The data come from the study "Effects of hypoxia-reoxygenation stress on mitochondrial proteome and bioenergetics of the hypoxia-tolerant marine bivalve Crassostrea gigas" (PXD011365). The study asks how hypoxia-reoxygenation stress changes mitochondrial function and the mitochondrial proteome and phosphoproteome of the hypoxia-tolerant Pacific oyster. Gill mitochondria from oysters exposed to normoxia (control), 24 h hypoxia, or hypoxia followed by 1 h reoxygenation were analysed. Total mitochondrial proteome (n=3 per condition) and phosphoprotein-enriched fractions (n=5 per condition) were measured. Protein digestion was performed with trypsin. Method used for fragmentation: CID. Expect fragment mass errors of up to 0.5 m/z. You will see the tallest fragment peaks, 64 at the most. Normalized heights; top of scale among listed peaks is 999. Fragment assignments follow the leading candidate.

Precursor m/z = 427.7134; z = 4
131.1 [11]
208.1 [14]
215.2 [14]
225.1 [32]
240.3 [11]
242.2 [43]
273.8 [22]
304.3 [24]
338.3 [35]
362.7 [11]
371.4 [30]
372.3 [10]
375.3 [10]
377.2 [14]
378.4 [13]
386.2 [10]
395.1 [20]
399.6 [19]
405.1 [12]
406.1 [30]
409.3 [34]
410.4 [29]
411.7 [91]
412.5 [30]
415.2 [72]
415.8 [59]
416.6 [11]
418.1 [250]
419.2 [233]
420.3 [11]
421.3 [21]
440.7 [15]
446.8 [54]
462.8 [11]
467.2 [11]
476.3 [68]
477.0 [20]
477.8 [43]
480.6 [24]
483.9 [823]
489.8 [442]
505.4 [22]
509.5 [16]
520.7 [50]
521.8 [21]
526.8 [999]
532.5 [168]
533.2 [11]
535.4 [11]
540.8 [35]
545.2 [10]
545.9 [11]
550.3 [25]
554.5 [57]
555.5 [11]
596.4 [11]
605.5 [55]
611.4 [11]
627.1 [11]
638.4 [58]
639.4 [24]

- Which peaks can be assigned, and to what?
  489.8: y11^3+
532.5: y12^3+ or y8-NH3^2+
411.7: y6^2+
415.2: y3-NH3
476.3: y7^2+
242.2: b2
540.8: y8^2+
225.1: b2-NH3

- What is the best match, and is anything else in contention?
  LQEKEEEFENTRR - 99%

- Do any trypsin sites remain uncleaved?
  2 (after K4 and R12).

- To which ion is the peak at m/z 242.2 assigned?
  Identity of m/z 242.2: b2 - the first 2 residues (LQ), charge 1+.